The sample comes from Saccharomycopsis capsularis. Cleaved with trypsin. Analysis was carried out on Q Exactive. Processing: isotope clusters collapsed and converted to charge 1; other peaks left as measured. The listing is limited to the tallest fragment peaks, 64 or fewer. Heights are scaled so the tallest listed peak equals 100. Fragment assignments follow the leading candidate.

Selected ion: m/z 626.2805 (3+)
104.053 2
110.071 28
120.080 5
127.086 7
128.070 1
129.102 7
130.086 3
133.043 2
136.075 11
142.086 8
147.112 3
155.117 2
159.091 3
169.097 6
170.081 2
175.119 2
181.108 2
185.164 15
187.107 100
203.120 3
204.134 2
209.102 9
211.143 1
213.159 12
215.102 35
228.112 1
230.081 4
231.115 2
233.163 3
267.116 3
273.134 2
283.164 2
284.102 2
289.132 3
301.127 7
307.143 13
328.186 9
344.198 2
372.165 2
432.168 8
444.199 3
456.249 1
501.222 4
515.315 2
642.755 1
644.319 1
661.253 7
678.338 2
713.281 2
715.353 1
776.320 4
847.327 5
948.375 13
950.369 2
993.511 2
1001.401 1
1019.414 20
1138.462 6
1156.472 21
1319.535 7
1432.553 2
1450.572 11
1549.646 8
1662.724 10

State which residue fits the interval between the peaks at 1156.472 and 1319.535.
The observed gap, 163.063, agrees with the residue mass of tyrosine (Y), 163.063.

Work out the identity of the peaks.
y(1) +K = 147.112 | y(2) +C[Carbamidomethyl] = 307.143 | y(3) +H = 444.199 | y(4) +G = 501.222 | y(5) +C[Carbamidomethyl] = 661.253 | y(6) +W = 847.327 | y(7) +T = 948.375 | y(8) +A = 1019.414 | y(9) +H = 1156.472 | y(10) +Y = 1319.535 | y(11) +M = 1450.572 | y(12) +V = 1549.646 | y(13) +L = 1662.724 | b(2) +DV = 215.102 | b(3) +L = 328.186 | y(1)-H2O = 129.102 | y(1)-NH3 = 130.086 | y(2)-H2O = 289.132 | y(8)-H2O = 1001.401 | y(9)-H2O = 1138.462 | y(11)-H2O = 1432.553 | a(2) = 187.107 | int. HA-CO = 181.108 | int. VL-CO = 185.164 | int. VM-CO = 203.120 | int. HA = 209.102 | int. VL = 213.159 | int. VM = 231.115 | int. YH-CO = 273.134 | int. YH = 301.127 | int. LVM = 344.198 | int. YHA = 372.165 | int. MYH = 432.168 | immonium M = 104.053 | immonium H = 110.071 | immonium C(cam) = 133.043 | immonium Y = 136.075 | immonium W = 159.091

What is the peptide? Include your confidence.
DVLVMYHATWC[Carbamidomethyl]GHC[Carbamidomethyl]K - 0.99

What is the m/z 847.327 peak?
mz=847.327; ion=y(6); description=the last 6 residues (WCGHCK), charge 1+

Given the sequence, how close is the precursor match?
Error -1.2 ppm vs. calculated m/z 626.2812.